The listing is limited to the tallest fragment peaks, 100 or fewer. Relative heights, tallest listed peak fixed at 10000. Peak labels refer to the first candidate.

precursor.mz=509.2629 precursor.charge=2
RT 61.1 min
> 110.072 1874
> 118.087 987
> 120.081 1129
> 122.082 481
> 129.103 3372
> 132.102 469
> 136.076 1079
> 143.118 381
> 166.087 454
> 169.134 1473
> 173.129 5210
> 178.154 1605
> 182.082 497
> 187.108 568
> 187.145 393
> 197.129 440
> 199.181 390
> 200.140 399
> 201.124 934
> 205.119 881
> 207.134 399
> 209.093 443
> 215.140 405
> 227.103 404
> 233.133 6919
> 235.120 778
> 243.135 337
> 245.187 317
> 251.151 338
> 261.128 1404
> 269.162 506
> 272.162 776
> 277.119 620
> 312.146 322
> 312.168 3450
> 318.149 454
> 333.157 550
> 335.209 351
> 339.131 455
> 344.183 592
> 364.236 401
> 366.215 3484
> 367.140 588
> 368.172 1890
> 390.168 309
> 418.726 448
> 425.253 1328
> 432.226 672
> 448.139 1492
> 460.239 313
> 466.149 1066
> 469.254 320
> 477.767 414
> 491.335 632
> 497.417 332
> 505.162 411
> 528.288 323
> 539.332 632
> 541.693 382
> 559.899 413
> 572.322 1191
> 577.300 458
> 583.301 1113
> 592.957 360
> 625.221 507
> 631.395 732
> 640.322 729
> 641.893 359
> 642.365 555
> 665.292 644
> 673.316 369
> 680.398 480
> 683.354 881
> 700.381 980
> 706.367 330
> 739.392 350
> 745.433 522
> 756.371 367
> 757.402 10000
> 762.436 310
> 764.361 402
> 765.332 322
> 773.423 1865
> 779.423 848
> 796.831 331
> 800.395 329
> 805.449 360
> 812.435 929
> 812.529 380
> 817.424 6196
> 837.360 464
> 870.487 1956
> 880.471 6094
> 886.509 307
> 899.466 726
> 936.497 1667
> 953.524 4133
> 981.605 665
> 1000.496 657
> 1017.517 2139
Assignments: {"H immonium": 110.072, "y1": 118.087, "F immonium": 120.081, "b2-64": 197.129, "a2": 233.133, "b2": 261.128, "y3": 312.168, "b3": 318.149, "int. GQF": 333.157, "y4": 425.253, "y5": 572.322, "b6-64": 642.365, "y6-17": 683.354, "y6": 700.381, "b6": 706.367, "y7": 757.402, "b7-64": 779.423, "y8": 870.487, "precursor": 1017.517}
Sequence: M[+15.9949]LGQFLHGV
Estimated probability: 99%
Competing matches: none found
Modifications: oxidation on M1
Precursor mass error: -0.1 ppm
Cleavages seen: 7 of 8
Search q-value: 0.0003
Source protein: Solute carrier organic anion transporter family member 4A1 (SLCO4A1, Q96BD0)

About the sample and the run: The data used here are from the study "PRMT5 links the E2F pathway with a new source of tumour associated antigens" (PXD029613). Sample: Homo sapiens. Take into account that no protease digestion was applied to these peptides. Run on Orbitrap Fusion Lumos.